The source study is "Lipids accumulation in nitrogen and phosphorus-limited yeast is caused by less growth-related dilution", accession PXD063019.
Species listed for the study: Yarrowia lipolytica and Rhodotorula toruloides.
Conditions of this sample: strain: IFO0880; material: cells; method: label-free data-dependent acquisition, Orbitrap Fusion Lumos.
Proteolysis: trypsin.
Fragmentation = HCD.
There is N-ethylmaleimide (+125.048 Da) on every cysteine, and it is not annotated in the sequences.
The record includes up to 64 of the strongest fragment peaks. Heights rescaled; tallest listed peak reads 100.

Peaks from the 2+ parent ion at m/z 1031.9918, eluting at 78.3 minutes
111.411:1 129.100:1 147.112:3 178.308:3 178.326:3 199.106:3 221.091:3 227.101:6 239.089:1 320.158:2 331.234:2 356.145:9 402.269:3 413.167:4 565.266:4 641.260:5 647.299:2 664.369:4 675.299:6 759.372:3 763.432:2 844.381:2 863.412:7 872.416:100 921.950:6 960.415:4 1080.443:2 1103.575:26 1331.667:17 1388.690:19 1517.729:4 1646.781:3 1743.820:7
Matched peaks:
y1 +K: 147.112
y3 +AL: 331.234
y4 +A: 402.269
y6 +FD: 664.369
y7 +V: 763.432
y10 +PNE: 1103.575
y12 +PM: 1331.667
y13 +G: 1388.690
y14 +E: 1517.729
y14^2+: 759.372
y15 +E: 1646.781
y16 +P: 1743.820
y16^2+: 872.416
y17^2+ +V: 921.950
b2 +YG: 221.091
b3 +V: 320.158
b6 +PEE: 675.299
b9 +GPM: 960.415
y16-H2O^2+: 863.412
a6: 647.299
internal PE-CO: 199.106
internal PE: 227.101
internal PEE: 356.145
internal PEEG: 413.167
internal PEEGPM: 641.260
Peptide matches:
  YGVPEEGPMPNEVFDAALK [99%]
Modifications: none | Mass error: -1.3 ppm | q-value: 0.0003 | Species: Rhodotorula toruloides | Measured neutral mass: 2061.969 Da | Order not shown by the fragments: Y1-G2, P8-M9, P10-E12, F14-D15, A17-L18